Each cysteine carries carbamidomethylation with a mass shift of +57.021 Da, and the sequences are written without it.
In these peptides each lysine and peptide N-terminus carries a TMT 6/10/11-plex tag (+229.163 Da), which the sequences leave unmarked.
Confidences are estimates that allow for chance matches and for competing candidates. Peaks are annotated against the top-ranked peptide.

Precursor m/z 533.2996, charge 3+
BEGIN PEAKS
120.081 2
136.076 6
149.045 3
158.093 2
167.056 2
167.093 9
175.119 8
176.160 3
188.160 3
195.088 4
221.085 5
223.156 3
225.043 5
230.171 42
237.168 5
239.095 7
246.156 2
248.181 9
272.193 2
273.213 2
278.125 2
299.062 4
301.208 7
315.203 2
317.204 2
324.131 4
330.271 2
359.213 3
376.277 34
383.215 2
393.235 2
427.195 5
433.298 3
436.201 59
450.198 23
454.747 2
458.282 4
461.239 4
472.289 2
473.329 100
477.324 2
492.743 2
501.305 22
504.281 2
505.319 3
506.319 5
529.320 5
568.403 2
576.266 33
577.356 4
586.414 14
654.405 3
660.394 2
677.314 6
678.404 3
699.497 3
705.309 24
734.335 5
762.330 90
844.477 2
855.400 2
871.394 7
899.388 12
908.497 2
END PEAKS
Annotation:
376.277 y1
473.329 y2
237.168 y2²⁺
586.414 y3
699.497 y4
301.208 b1
461.239 b2
576.266 b3
705.309 b4
762.330 b5
899.388 b6
450.198 b6²⁺
568.403 y3-H2O
273.213 a1
677.314 a4
734.335 a5
871.394 a6
167.093 internal GH-CO
195.088 internal GH
324.131 internal EGH
230.171 tag ion
Candidate: ACDEGHIIPK, almost certain, 99%
Molecular formula: C64[13C]8H118N16[15N]2O20S; Bond coverage: 9 of 9; Observed mass: 1596.877 Da; Order taken from the database: none

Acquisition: Derived from Mus musculus. Triton X-100 insoluble spinal cord fraction, EasyPep trypsin/Lys-C digestion, TMT labelling, pooled, high-pH reversed-phase fractionation into 8 fractions, 135 min nanoLC gradient, Orbitrap Fusion Lumos, MS2 at 50k resolution. Sample conditions: material: spinal cord, Triton X-100 insoluble fraction; extract: 0.5% Triton X-100 insoluble fraction. Cleavage enzyme: trypsin. Instrument of acquisition: Orbitrap Fusion Lumos.